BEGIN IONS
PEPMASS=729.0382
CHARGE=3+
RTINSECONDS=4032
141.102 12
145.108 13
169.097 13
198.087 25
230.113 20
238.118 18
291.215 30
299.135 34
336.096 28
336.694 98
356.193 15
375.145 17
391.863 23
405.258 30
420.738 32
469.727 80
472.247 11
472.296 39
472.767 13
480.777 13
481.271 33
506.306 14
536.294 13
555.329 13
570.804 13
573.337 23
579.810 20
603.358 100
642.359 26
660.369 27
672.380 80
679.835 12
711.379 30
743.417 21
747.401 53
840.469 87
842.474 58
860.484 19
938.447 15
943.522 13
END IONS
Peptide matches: {"[+144.1021]-VLDTSSLTQSAPAS[+79.9663]PTNK[+144.1021]": 0.99}
Molecular formula: C84[13C]6H154N23[15N]2O35P; Monoisotopic mass: 2184.0919 Da; Precursor mass error: +0.4 ppm; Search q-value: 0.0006; Source protein: Regulatory-associated protein of mTOR (RPTOR, Q8N122); Residues: 850-867; Precursor neutral mass: 2184.093 Da
Interpreted peaks: 603.358: y4+; 336.694: y5-H3PO4++; 840.469: y7-H3PO4+; 469.727: y7++; 672.380: y5-H3PO4+; 842.474: b7-H2O+; 747.401: b6+; 420.738: y7-H3PO4++; 291.215: y1+; 405.258: y2+; 336.096: internal PAS[+79.9663]; 660.369: b5+; 642.359: b5-H2O+; 573.337: b4+; 743.417: y6-H3PO4+; 230.113: internal TQ; 860.484: b7+; 938.447: y7+; 506.306: y3+; 555.329: b4-H2O+; 169.097: internal AP; 943.522: b8-H2O+; 145.108: cleaved tag; 141.102: internal AP-CO

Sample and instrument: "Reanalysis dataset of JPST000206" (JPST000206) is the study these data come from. The sample was obtained from Homo sapiens. Recorded for this sample: strain: HCT116; material: cells; extract: IMAC phosphopeptide enrichment; itraq mix: metastatic clone (116, 117) and non-metastatic parent clone (114, 115). The protease here was trypsin. Instrument: LTQ Orbitrap Velos.